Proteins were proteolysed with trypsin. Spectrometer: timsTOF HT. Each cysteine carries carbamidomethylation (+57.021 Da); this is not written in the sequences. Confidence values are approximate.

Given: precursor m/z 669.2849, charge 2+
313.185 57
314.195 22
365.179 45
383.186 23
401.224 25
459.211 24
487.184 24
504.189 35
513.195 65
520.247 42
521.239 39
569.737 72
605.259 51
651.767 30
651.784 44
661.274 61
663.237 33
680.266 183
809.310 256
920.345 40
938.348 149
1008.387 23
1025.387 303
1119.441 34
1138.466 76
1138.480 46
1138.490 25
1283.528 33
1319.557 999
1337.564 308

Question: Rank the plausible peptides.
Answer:
1. QAISEECESER (prob. 0.99)

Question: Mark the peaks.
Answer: 680.266 = y5 | 809.310 = y6 | 938.348 = y7 | 1025.387 = y8 | 513.195 = y8^2 | 1138.466 = y9 | 569.737 = y9^2 | 605.259 = y10^2 | 313.185 = b3 | 663.237 = y5-NH3 | 920.345 = y7-H2O | 504.189 = y8-H2O^2 | 383.186 = b4-NH3 | 1337.564 = parent | 459.211 = int. ISEE

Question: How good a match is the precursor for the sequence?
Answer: The computed m/z is 669.2855; the error is therefore -0.9 ppm.

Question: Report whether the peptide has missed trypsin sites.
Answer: Missed cleavages: none.